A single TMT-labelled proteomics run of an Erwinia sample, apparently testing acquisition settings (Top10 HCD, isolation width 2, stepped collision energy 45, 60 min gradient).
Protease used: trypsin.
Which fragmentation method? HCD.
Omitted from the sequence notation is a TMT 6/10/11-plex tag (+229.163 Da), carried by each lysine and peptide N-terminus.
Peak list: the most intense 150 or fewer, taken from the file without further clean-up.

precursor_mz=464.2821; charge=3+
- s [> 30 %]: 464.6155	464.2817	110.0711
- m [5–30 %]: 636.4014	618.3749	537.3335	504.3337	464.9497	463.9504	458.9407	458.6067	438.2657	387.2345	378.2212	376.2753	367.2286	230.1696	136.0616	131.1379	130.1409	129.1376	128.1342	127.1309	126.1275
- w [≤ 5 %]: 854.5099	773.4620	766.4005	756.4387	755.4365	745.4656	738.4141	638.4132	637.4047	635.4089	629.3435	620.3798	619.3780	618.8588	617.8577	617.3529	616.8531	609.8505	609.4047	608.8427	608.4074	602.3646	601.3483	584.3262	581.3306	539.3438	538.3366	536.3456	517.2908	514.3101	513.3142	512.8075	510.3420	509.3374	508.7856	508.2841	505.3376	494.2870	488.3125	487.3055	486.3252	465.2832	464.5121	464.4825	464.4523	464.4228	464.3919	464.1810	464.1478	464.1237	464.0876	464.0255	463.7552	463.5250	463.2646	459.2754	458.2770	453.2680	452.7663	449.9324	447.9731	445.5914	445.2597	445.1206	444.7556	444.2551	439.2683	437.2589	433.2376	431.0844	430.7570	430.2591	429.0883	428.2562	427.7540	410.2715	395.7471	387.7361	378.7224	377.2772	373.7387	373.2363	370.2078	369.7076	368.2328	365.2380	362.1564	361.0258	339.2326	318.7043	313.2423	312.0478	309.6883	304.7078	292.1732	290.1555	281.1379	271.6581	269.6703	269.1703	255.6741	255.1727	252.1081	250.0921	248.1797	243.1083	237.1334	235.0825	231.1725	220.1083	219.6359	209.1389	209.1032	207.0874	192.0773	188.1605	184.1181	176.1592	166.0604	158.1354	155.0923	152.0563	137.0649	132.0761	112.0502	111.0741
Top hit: HAVVHNQK
How sure: probable
Other candidates: nothing close
Modifications: only the fixed ones
Chemical formula: C56[13C]8H105N17[15N]2O15
Calculated monoisotopic mass: 1389.8247 Da
Error: -0.1 ppm
Intensity explained: 71%
Cleavages seen: 7 of 7
Residues whose order the peaks leave open: none
Explained peaks: prec+++ at 464.2817, H immonium at 110.0711, b3+ at 537.3335, y3+ at 618.3749, b4+ at 636.4014, b2+ at 438.2657, prec-NH3+++ at 458.6067, whole tag at 230.1696, tag reporter at 128.1342, tag reporter at 129.1376, tag reporter at 131.1379, tag reporter at 127.1309, tag reporter at 126.1275, prec-NH3+++ isotope at 458.9407, tag reporter at 130.1409, y4++ at 378.2212, y2+ at 504.3337, y1+ at 376.2753, b1+ at 367.2286, b5++ at 387.2345, b4+ isotope at 637.4047, b3+ isotope at 538.3366, b6++ at 444.2551, y3+ isotope at 619.3780, y4++ isotope at 378.7224, b2+ isotope at 439.2683, y4+ at 755.4365, prec-NH3+++ 2nd isotope at 459.2754, y3-NH3+ at 601.3483, b6++ isotope at 444.7556, a3+ at 509.3374, b5++ isotope at 387.7361, y4-NH3++ at 369.7076, int. HN at 252.1081, y2-NH3+ at 487.3055, b3++ at 269.1703, y2+ isotope at 505.3376, H immonium isotope at 111.0741, a4+ at 608.4074, b7++ at 508.2841, prec-H2O+++ at 458.2770, a2+ at 410.2715, b2++ at 219.6359, y1+ isotope at 377.2772, y5++ at 427.7540, a1+ at 339.2326, b1+ isotope at 368.2328, b5+ at 773.4620, int. VH-CO at 209.1389, int. VH at 237.1334, b7++ isotope at 508.7856, b4++ at 318.7043, y4+ isotope at 756.4387, y2-H2O+ at 486.3252, y7++ at 512.8075, b6++ 2nd isotope at 445.2597, y5++ isotope at 428.2562, whole tag isotope at 231.1725, y4-NH3++ isotope at 370.2078, y3+ 2nd isotope at 620.3798, b4+ 2nd isotope at 638.4132, y5+ at 854.5099, y4-NH3+ at 738.4141, y2-NH3+ isotope at 488.3125, y3++ at 309.6883, b1++ at 184.1181, a3+ isotope at 510.3420, b3+ 2nd isotope at 539.3438, int. NQ at 243.1083, a5+ at 745.4656, y7++ isotope at 513.3142, b3++ isotope at 269.6703